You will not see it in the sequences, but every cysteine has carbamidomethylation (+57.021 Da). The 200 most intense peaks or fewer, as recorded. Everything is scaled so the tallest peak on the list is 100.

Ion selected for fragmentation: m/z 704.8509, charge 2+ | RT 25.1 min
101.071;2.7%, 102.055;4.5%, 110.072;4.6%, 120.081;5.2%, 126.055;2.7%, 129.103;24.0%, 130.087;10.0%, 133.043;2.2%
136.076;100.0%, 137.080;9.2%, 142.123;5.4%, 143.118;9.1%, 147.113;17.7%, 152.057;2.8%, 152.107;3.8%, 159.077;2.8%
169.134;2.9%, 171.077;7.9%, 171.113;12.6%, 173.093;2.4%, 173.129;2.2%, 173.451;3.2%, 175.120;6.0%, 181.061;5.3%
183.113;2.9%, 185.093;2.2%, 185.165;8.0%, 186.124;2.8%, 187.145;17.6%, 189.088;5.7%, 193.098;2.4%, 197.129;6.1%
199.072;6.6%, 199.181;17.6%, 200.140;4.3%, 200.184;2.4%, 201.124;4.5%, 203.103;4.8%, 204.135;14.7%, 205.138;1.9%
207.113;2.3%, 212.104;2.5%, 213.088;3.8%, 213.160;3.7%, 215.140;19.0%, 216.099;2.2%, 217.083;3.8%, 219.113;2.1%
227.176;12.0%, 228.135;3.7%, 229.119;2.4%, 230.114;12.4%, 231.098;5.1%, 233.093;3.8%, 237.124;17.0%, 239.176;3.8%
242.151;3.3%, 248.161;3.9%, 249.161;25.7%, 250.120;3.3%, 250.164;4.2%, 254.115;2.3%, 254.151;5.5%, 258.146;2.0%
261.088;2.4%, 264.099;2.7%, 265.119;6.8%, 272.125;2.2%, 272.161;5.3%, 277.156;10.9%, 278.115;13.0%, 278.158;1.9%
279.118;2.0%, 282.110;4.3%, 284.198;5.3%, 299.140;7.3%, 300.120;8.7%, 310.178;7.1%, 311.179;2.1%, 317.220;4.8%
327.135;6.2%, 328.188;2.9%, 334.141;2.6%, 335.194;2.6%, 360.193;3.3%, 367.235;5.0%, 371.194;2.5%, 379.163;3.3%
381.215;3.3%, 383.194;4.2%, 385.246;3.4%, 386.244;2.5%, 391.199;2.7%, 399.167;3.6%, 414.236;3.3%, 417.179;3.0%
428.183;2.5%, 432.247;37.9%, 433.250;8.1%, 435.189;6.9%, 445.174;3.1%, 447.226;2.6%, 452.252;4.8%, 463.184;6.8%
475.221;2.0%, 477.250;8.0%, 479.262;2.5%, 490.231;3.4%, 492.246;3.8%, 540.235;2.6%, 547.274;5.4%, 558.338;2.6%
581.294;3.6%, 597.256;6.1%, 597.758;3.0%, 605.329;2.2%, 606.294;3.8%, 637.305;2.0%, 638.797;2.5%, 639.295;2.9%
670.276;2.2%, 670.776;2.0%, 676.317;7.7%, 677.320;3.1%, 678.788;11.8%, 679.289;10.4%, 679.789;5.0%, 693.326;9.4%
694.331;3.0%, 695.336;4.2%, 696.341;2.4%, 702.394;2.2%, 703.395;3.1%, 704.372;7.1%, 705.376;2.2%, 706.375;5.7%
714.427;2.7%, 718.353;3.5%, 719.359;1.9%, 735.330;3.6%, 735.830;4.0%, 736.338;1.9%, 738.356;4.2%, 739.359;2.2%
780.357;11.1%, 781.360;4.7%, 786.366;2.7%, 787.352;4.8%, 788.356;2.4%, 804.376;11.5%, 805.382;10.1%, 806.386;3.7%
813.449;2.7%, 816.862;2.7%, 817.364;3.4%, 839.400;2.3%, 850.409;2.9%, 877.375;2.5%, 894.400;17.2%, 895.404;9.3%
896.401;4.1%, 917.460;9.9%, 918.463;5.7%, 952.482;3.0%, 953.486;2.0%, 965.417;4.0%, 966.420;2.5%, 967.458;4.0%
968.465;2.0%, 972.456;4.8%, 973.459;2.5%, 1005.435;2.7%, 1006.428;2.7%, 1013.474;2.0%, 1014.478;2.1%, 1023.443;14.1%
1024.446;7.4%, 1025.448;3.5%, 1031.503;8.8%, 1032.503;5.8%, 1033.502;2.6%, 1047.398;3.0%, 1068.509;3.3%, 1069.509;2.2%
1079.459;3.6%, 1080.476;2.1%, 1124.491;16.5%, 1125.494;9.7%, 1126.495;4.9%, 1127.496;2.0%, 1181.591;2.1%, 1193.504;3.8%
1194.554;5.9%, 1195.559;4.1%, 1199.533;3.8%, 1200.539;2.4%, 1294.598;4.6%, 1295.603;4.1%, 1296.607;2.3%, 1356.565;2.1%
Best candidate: LTYNLQEDPSTK
Estimated confidence: 99%
Theoretical neutral mass: 1407.6882 Da
Precursor error: -0.7 ppm
Matched intensity: 32%
Bonds covered: 10 of 11
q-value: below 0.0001
Neutral mass: 1407.687 Da
Residues whose order the peaks leave open: L1-T2
Peaks accounted for: 147.113 [y1], 248.161 [y2], 335.194 [y3], 432.247 [y4], 547.274 [y5], 676.317 [y6], 804.376 [y7], 917.460 [y8], 1031.503 [y9], 215.140 [b2], 492.246 [b4], 605.329 [b5], 129.103 [y1-H2O], 130.087 [y1-NH3], 414.236 [y4-H2O], 786.366 [y7-H2O], 787.352 [y7-NH3], 1014.478 [y9-NH3], 197.129 [b2-H2O], 360.193 [b3-H2O], 475.221 [b4-NH3], 187.145 [a2], 282.110 [int. DPS-H2O], 300.120 [int. DPS], 371.194 [int. LQE], 379.163 [int. TYN], 391.199 [int. YNL], 101.071 [imm. Q], 102.055 [imm. E], 136.076 [imm. Y], 137.080 [imm. Y M+1], 433.250 [y4 M+1], 677.320 [y6 M+1], 788.356 [y7-NH3 M+1], 918.463 [y8 M+1], 1032.503 [y9 M+1], 1033.502 [y9 M+2]
Probable second peptide in the scan: ESTYYIYNNCSHEAAYK (3+, m/z 704.97): 217.083 [b2], 310.178 [y2], 381.215 [y3], 452.252 [y4], 581.294 [y5], 718.353 [y6], 805.382 [y7], 965.417 [y8], 1079.459 [y9], 1193.504 [y10], 1356.565 [y11]

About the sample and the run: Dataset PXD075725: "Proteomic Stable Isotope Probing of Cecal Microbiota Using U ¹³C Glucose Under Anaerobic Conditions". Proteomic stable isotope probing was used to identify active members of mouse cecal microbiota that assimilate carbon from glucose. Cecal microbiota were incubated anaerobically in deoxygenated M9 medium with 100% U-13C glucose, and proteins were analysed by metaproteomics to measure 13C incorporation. The sample was digested using trypsin. How were the spectra acquired? On Orbitrap Fusion Lumos, using HCD.